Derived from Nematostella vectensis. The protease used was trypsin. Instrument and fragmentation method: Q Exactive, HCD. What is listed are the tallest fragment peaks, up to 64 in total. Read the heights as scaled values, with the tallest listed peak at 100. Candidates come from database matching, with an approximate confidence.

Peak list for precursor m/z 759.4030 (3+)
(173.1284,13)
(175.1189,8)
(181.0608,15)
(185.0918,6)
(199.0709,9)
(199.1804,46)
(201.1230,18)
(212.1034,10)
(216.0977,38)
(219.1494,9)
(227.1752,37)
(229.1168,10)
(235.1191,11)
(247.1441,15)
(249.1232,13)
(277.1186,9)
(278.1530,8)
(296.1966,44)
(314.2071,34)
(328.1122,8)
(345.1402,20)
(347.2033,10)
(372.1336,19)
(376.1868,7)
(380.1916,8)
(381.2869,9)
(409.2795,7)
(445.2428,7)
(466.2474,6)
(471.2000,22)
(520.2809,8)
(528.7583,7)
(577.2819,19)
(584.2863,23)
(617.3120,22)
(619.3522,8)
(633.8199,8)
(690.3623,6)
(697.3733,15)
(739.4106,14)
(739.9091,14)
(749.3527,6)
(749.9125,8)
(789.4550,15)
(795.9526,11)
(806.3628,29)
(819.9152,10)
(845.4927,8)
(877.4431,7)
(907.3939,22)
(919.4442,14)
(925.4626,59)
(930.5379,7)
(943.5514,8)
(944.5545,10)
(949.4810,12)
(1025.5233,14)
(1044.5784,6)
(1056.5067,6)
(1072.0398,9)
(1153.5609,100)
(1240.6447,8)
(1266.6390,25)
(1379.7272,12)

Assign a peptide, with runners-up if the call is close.
LLSLPNC[+57.0215]VILPHIGSAEDATR
Confidence in the match: very likely, 90%

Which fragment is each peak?
  173.1284 LS-CO internal
  175.1189 y_1
  199.1804 a_2
  201.1230 LS internal
  212.1034 PN internal
  216.0977 GSA internal
  227.1752 b_2
  235.1191 PH internal
  296.1966 b_3-H2O
  314.2071 b_3
  345.1402 GSAE internal
  347.2033 y_3
  372.1336 PNC[+57.0215] internal
  409.2795 b_4-H2O
  471.2000 PNC[+57.0215]V internal
  528.7583 y_10++
  577.2819 y_11++
  584.2863 PNC[+57.0215]VI internal
  633.8199 y_12++
  690.3623 y_13++
  697.3733 PNC[+57.0215]VIL internal
  806.3628 y_8
  819.9152 y_15++
  919.4442 y_9
  925.4626 y_17++
  1025.5233 y_19++
  1056.5067 y_10
  1153.5609 y_11
  1266.6390 y_12
  1379.7272 y_13

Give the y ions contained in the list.
y1, y3, y8, y9, y10, y11, y12, y13, y15, y17 and y19.